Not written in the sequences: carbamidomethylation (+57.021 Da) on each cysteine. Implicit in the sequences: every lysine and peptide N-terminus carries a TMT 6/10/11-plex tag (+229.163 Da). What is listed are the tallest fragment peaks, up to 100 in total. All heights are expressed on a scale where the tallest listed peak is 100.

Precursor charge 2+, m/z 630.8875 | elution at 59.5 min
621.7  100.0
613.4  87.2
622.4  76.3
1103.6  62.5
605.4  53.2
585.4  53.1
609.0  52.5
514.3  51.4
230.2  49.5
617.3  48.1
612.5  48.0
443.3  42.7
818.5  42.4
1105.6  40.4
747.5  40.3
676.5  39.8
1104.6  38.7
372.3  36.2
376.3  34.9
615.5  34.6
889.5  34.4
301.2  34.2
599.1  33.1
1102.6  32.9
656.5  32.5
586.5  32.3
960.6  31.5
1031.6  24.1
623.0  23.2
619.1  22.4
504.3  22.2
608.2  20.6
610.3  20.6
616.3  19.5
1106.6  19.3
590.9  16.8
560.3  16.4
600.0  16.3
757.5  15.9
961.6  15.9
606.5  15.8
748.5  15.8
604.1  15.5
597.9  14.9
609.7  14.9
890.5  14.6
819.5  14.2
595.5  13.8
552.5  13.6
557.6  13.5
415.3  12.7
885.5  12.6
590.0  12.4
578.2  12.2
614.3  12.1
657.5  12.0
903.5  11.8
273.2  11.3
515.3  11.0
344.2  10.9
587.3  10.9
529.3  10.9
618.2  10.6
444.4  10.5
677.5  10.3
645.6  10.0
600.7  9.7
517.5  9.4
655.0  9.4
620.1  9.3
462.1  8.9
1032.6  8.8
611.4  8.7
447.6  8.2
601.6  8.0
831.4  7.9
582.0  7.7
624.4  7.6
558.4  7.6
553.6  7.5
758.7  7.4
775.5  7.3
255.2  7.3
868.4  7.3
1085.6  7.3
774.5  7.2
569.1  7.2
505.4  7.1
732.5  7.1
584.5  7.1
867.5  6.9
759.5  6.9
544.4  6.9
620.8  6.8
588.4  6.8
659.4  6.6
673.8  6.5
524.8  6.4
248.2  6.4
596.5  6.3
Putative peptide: AAAAAATQK (0.99)
Modifications: only the fixed ones
Calculated mass: 1259.7603 Da
Share of listed intensity explained: 41%
Termini: one end was not made by the enzyme
Residues the ladder does not order: none
Assigned peaks: a1 (273.2), b1 (301.2), a2 (344.2), b2 (372.3), y1 (376.3), a3 (415.3), b3 (443.3), b3 M+1 (444.4), y2 (504.3), y2 M+1 (505.4), b4 (514.3), b4 M+1 (515.3), b5 (585.4), y3 (605.4), y3 M+1 (606.5), prec-H2O²⁺ (621.7), b6 (656.5), b6 M+1 (657.5), y4-NH3 (659.4), y4 (676.5), y4 M+1 (677.5), y5 (747.5), y5 M+1 (748.5), b7 (757.5), b7 M+1 (758.7), y6 (818.5), y6 M+1 (819.5), b8-H2O (867.5), b8-NH3 (868.4), b8 (885.5), y7 (889.5), y7 M+1 (890.5), y8 (960.6), y8 M+1 (961.6)

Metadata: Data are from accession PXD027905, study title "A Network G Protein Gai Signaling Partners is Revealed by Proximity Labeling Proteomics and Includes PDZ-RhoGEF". This sample is of Homo sapiens origin. Cleaved with trypsin. Run on Orbitrap Fusion, fragmented with CID. Fragment tolerance: 0.5 m/z.